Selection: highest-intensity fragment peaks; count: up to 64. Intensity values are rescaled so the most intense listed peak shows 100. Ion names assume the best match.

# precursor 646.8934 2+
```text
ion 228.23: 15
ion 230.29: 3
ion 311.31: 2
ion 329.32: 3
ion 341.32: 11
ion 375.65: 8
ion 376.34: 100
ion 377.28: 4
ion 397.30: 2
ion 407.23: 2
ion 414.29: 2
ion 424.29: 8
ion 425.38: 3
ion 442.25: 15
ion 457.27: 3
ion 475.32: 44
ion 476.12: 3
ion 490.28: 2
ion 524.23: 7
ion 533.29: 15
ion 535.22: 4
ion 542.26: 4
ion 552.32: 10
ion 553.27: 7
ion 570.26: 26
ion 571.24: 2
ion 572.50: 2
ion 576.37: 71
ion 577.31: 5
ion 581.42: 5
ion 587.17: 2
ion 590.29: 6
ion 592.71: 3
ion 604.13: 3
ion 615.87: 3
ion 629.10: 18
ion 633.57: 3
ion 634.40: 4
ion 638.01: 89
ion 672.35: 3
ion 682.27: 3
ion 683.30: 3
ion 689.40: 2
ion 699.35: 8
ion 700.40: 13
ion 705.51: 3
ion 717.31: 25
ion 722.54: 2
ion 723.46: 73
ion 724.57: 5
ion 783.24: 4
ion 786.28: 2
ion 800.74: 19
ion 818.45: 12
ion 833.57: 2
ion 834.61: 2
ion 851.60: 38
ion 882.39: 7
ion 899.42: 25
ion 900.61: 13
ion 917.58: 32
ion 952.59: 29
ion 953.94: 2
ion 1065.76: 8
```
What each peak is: y_1+ at 376.34, y_2+ at 475.32, y_3+ at 576.37, y_4+ at 723.46, y_5+ at 851.60, y_6+ at 952.59, y_7+ at 1065.76, y_7++ at 533.29, b_2+ at 228.23, b_3+ at 341.32, b_4+ at 442.25, b_5+ at 570.26, b_6+ at 717.31, b_7+ at 818.45, b_8+ at 917.58, y_2-H2O+ at 457.27, y_4-H2O+ at 705.51, y_5-H2O+ at 833.57, b_4-H2O+ at 424.29, b_5-H2O+ at 552.32, b_6-H2O+ at 699.35, b_6-NH3+ at 700.40, b_8-H2O+ at 899.42, a_4+ at 414.29, a_6+ at 689.40, prec-H2O++ at 638.01, y_1+ M+1 at 377.28, b_5+ M+1 at 571.24, y_3+ M+1 at 577.31, y_4+ M+1 at 724.57, b_8-H2O+ M+1 at 900.61
Plausible peptides: {"INLTQFTVK(tmt)": 0.99}
Modifications: a TMT 6/10/11-plex tag on K9; Molecular formula: C57[13C]4H102N13[15N]O16; Share of listed intensity explained: 83%; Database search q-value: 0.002; Protein's organism: Paratrimastix pyriformis; Precursor neutral mass: 1291.772 Da

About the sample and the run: The sample comes from Paratrimastix pyriformis. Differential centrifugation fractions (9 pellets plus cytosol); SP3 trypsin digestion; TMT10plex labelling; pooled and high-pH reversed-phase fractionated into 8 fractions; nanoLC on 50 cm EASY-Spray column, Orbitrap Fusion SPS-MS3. Experimental condition: material: cells; tmt channels: differential centrifugation subcellular fractions (LOPIT). The peptides come from proteins digested with trypsin. Fragment spectra were generated by CID and measured on Orbitrap Fusion. Fragment m/z values are accurate only to about 0.5.